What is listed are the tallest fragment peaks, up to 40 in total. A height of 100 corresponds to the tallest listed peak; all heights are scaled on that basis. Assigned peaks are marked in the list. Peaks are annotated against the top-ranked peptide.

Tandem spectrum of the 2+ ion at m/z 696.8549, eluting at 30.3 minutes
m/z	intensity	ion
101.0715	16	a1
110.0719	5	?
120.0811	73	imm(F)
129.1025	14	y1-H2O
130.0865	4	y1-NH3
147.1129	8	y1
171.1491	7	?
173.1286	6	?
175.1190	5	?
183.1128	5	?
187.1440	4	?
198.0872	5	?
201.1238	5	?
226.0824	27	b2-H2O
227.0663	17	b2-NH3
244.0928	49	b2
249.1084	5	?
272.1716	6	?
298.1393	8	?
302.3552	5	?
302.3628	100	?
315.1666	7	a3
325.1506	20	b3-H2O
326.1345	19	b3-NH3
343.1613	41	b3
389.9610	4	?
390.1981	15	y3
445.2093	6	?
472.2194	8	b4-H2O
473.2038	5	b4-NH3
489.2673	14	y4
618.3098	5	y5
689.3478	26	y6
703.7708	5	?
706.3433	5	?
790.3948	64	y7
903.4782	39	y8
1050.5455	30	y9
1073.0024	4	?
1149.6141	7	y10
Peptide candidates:
1. QDVFLTAEVNEK, 0.99
Modified residues: none | Elemental formula: C61H97N15O22 | Calculated monoisotopic mass: 1391.6933 Da | Intensity explained: 73% | Backbone bonds with an ion: 9 of 11

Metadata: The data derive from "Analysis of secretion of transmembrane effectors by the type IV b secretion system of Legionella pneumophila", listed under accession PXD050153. The sample analysed here came from Legionella pneumophila. Digestion was done with trypsin. Instrument: Q Exactive; fragmentation: HCD.